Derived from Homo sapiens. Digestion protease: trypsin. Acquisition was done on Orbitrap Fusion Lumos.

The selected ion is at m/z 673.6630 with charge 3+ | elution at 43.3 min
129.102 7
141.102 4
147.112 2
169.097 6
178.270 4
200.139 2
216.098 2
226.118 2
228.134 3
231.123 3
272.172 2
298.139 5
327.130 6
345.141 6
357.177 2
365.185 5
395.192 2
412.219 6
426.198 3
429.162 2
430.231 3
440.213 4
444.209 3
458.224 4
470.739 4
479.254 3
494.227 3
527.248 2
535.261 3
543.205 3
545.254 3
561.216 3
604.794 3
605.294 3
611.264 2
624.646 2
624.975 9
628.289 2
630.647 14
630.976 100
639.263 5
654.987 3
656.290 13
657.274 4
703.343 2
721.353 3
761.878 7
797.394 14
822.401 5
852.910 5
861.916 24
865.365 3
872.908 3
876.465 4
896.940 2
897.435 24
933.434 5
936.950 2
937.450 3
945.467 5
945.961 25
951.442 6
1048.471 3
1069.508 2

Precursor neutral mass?
First m/z − 1.00728, then × 3: 2017.967 Da.

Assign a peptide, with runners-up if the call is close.
- GAPAEAGKEQ[+0.9840]KETNIESMK, probability 95%

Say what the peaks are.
{"147.112": "y(1)+", "365.185": "y(3)+", "494.227": "y(4)+", "721.353": "y(6)+", "822.401": "y(7)+", "951.442": "y(8)+", "604.794": "y(10)++", "761.878": "y(13)++", "797.394": "y(14)++", "861.916": "y(15)++", "897.435": "y(16)++", "945.961": "y(17)++", "630.976": "y(17)+++", "226.118": "b(3)+", "426.198": "b(5)+", "129.102": "y(1)-H2O+", "703.343": "y(6)-H2O+", "933.434": "y(8)-H2O+", "852.910": "y(15)-H2O++", "937.450": "y(17)-NH3++", "298.139": "internal PAE", "327.130": "internal ETN-H2O", "345.141": "internal ETN", "357.177": "internal NIE", "444.209": "internal GKEQ[+0.9840]", "458.224": "internal ETNI", "605.294": "y(10)++ 13C"}